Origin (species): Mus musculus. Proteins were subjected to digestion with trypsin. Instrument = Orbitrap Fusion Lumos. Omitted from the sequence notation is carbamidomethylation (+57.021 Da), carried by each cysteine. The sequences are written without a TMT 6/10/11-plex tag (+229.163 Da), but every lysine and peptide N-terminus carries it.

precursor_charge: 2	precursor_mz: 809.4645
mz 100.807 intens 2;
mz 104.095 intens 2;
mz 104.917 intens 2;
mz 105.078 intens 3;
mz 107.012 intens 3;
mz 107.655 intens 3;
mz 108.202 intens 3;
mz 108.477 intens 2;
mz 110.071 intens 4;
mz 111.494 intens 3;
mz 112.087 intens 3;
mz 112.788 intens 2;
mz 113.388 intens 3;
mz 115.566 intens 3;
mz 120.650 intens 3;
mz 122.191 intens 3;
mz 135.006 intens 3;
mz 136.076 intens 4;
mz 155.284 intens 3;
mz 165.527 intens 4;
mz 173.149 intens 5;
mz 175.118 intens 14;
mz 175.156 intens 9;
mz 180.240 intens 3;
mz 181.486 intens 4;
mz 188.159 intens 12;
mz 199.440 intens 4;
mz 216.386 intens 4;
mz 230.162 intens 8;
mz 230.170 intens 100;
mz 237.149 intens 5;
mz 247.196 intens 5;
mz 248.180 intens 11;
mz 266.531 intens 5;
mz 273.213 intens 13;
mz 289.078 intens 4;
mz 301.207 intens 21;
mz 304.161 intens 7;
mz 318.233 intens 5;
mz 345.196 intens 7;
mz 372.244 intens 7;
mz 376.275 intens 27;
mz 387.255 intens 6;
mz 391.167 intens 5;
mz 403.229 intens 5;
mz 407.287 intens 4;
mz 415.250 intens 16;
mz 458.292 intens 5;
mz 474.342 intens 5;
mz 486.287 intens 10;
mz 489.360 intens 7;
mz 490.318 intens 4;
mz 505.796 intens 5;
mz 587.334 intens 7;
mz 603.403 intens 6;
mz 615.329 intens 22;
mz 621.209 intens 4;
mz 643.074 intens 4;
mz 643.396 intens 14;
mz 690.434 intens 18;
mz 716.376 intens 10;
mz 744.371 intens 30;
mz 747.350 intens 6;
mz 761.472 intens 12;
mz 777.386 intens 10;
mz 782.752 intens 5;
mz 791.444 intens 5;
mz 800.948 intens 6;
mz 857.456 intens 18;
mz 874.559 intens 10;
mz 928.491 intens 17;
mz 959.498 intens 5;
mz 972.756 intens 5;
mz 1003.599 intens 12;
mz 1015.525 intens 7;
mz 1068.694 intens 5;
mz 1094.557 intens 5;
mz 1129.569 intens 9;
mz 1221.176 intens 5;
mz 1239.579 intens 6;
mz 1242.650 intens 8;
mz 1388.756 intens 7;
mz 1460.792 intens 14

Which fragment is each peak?
  230.170 cleaved tag
  273.213 a1
  301.207 b1
  376.275 y1
  387.255 a2
  415.250 b2
  458.292 a3
  486.287 b3
  489.360 y2
  587.334 a4
  603.403 y3
  615.329 b4
  690.434 y4
  716.376 a5
  744.371 b5
  761.472 y5
  800.948 p-NH3++
  857.456 b6
  874.559 y6
  928.491 b7
  1003.599 y7
  1015.525 b8
  1129.569 b9
  1242.650 b10

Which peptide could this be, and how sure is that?
- ANAEELASNLK	99%

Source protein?
ATP-dependent RNA helicase DDX42 (Ddx42, Q810A7), residues 509 to 519.

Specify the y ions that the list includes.
y1, y2, y3, y4, y5, y6 and y7.